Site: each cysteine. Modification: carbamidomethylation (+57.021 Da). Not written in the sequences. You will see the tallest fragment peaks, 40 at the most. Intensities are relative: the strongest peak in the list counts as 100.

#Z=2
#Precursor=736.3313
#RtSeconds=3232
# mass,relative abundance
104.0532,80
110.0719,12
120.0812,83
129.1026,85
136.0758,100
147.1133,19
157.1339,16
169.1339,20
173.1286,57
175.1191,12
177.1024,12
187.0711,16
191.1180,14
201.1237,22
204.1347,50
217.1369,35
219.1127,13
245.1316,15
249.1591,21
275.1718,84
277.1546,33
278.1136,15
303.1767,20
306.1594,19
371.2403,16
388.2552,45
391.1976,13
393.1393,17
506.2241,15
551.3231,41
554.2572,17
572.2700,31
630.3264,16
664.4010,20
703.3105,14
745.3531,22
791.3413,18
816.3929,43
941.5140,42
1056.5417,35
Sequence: GFSFSADEPLDMR (about even, 60%)
Observed mass: 1470.648 Da
Fragment ions: 104.0532 -> Imm-M; 120.0812 -> Imm-F; 175.1191 -> y1; 177.1024 -> a2; 306.1594 -> y2
Probable second peptide in the scan: IMKGEADAMSLDGGYLYIAGK, 3+, precursor 735.03. Ions: 147.1133 -> y1; 204.1347 -> y2; 245.1316 -> b2; 275.1718 -> y3; 388.2552 -> y4; 630.3264 -> b6; 664.4010 -> y6; 745.3531 -> b7; 816.3929 -> b8; 941.5140 -> y9; 1056.5417 -> y10

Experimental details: Experimental condition: organism: Treponema pedis; material: cell pellet. Protease for the digest: trypsin. Recorded on Q Exactive.